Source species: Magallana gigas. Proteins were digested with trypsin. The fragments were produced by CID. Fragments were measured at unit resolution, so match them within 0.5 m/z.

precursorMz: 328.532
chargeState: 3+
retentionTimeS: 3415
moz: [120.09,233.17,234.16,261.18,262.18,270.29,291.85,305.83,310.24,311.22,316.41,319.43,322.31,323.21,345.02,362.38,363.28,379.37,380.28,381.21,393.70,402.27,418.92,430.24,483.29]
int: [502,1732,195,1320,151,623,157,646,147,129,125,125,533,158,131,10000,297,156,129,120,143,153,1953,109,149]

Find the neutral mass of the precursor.
982.574 Da, the result of (m/z minus 1.00728) times 3.

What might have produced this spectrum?
FLLAHLNR (0.99)

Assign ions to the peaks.
a2 (233.17) | b2 (261.18) | y4++ (270.29) | y5++ (305.83) | y6++ (362.38) | y7++ (418.92)